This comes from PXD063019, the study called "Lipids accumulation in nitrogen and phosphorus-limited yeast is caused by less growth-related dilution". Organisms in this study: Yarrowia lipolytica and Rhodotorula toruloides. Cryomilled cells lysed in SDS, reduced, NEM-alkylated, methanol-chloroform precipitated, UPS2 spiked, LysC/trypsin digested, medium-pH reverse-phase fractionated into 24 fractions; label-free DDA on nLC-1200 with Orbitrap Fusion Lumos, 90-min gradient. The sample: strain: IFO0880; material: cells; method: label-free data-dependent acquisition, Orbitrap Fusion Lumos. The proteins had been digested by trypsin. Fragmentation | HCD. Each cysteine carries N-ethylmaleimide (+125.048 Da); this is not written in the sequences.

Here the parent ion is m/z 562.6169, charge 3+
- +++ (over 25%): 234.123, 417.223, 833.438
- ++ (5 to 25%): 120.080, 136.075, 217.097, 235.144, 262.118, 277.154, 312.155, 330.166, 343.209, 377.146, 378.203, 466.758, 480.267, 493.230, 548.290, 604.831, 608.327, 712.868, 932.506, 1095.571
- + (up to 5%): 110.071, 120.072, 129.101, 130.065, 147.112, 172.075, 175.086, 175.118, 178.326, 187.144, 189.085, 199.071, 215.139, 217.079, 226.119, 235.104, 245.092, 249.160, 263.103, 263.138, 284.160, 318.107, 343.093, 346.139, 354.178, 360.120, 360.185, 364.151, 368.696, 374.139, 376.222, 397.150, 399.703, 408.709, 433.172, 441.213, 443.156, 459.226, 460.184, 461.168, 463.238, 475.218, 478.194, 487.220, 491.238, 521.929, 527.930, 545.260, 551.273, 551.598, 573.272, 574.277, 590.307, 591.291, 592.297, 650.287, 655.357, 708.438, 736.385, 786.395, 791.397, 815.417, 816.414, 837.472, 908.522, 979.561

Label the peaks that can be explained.
110.071 immonium H
120.080 immonium F
136.075 immonium Y
175.118 y(1)
187.144 internal-TL-CO
215.139 internal-TL
226.119 internal-PQ
234.123 a(2)
235.144 internal-YV-CO
245.092 b(2)-NH3
249.160 internal-LY-CO
262.118 b(2)
263.103 internal-FD
263.138 internal-YV
277.154 internal-LY
312.155 internal-DTL-H2O
330.166 internal-DTL
343.209 y(3)
346.139 internal-FDT-H2O
354.178 internal-PQQ
360.120 b(3)-NH3
360.185 y(6)-NH3^2
364.151 internal-FDT
368.696 y(6)^2
376.222 internal-LYV
377.146 b(3)
378.203 internal-TLY
408.709 y(7)-NH3^2
417.223 y(7)^2
460.184 b(4)-H2O
461.168 b(4)-NH3
463.238 y(4)-NH3
466.758 y(8)^2
478.194 b(4)
480.267 y(4)
491.238 internal-PQQH
493.230 internal-DTLY
548.290 y(9)^2
573.272 b(5)-H2O
604.831 y(10)^2
608.327 y(5)
655.357 y(11)^2
712.868 y(12)^2
736.385 y(6)
786.395 y(13)^2
816.414 y(7)-NH3
833.438 y(7)
932.506 y(8)
1095.571 y(9)

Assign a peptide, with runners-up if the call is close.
{"NFDTLYVPQQHPAR": "almost certain, 99%"}

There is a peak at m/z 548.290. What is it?
mz=548.290; ion=y(9)^2; description=the last 9 residues (YVPQQHPAR), charge 2+

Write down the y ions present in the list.
y1, y3, y4, y5, y6, y7, y8, y9, y10, y11, y12 and y13.

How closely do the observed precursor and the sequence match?
We calculate m/z 562.6180, so the error is -1.9 ppm.

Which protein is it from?
phenylalanine--tRNA ligase (Rt10032_c01g0063, A0A511K7R0, Rhodotorula toruloides), residues 286 to 299 (shared; other genes: 2).